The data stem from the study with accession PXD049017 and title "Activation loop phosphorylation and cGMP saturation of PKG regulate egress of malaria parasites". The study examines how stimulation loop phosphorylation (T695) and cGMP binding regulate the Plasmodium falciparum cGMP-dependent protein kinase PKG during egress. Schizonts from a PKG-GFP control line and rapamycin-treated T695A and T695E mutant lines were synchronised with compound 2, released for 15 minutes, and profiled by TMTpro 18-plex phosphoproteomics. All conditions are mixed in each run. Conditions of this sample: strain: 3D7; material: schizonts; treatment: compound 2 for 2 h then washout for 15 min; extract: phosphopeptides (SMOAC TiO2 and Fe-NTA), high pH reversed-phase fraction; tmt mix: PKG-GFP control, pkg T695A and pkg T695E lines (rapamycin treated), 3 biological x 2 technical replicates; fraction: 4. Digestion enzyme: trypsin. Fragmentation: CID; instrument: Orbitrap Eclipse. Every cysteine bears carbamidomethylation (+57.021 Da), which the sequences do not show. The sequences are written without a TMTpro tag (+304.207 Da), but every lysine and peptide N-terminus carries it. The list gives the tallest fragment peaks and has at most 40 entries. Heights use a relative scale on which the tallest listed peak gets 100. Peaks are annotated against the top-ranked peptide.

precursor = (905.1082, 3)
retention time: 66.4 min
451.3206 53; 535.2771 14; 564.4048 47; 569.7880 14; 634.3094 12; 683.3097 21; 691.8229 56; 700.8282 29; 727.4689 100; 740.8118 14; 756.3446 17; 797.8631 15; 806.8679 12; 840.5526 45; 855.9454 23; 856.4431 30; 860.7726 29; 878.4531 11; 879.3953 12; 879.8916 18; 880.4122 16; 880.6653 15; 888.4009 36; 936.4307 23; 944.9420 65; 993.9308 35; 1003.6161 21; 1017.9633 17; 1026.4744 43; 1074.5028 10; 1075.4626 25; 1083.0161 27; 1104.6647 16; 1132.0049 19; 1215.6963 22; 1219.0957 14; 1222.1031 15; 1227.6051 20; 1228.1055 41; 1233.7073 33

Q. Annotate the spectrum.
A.
- 451.3206: y1
- 535.2771: b6(2+)
- 564.4048: y2
- 569.7880: b7-H3PO4(2+)
- 634.3094: b8-H3PO4(2+)
- 691.8229: b9-H3PO4(2+)
- 727.4689: y3
- 740.8118: b9(2+)
- 756.3446: b10-H3PO4(2+)
- 806.8679: b11-H3PO4(2+)
- 840.5526: y4
- 888.4009: b12-H3PO4(2+)
- 944.9420: b13-H3PO4(2+)
- 993.9308: b13(2+)
- 1003.6161: y5
- 1075.4626: b14(2+)
- 1083.0161: b15-H3PO4(2+)
- 1104.6647: y6
- 1132.0049: b15(2+)
- 1215.6963: y7-H2O
- 1233.7073: y7

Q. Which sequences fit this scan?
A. NNERNHS[Phospho]EDETYIYIK
Conf.: almost certain, 99%